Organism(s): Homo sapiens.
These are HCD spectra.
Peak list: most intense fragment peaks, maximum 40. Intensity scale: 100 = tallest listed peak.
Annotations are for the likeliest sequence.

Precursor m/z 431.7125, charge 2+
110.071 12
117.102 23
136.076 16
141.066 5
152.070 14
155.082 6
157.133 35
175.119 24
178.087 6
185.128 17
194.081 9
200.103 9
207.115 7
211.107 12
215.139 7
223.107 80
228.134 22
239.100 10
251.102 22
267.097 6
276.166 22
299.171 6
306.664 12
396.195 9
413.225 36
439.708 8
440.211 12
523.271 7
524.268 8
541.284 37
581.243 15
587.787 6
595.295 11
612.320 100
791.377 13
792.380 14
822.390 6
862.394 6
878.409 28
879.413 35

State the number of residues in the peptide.
A total of 7 residues.

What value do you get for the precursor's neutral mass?
The value is 861.410 Da, the product of (m/z − 1.00728) and 2.

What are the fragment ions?
y1 (175.119) | y2 (276.166) | y3 (413.225) | y4 (541.284) | y5 (612.320) | y5++ (306.664) | b2 (251.102) | y3-NH3 (396.195) | y4-H2O (523.271) | y5-NH3 (595.295) | a2 (223.107) | internal AQ (200.103) | imm H (110.071) | imm Y (136.076)

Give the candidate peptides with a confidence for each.
SYAQHTR
P(correct): 99%
Alternatives: none

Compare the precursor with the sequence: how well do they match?
A theoretical m/z of 431.7119 puts the error at +1.3 ppm.

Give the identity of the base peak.
You are looking at y5 at m/z 612.320, which corresponds to the last 5 residues (AQHTR), charge 1+.

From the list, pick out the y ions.
y1, y2, y3, y4 and y5.

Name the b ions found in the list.
b2.